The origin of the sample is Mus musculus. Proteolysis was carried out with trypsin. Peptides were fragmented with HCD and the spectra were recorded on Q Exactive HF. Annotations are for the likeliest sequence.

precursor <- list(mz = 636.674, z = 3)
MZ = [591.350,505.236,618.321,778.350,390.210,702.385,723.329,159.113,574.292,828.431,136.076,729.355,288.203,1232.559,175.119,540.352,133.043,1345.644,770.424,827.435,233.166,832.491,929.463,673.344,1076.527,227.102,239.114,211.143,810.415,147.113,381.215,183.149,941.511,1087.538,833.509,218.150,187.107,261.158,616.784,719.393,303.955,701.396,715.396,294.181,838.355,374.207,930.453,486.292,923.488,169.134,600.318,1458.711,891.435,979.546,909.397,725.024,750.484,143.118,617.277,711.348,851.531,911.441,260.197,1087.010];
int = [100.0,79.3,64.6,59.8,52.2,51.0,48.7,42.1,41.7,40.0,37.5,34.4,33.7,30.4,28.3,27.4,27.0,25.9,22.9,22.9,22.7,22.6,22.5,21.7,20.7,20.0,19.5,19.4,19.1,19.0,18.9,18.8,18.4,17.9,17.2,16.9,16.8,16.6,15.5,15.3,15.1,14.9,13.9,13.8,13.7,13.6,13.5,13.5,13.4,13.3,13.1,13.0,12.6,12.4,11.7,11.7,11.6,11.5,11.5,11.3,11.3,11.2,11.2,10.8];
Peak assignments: 147.113 y1 +K | 218.150 y2 +A | 381.215 y3 +Y | 591.350 y5 +PL | 832.491 y7 +LQ | 929.463 b9 | 1076.527 b10 +F | 702.385 y6-17 | 911.441 b9-18 | 143.118 a2 | 374.207 internal PLY | 136.076 Y immonium
Top candidate: GLKLEGDSEFLQPLYAK
Probability correct: 90%
Modified residues: none; Chemical formula: C88H138N20O27; Matched intensity: 22%; Bonds covered: 6 of 16; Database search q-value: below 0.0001; Source protein: Delta-sarcoglycan (Sgcd, P82347); Residues: 75-91; Observed mass: 1907.000 Da
Probably co-isolated: KQGLLPLTFADPSDYNK, charge 3, m/z 636.34; its peaks: 261.158 y2 | 540.352 b5 | 723.329 y6 | 750.484 b7 | 838.355 y7 | 851.531 b8 | 909.397 y8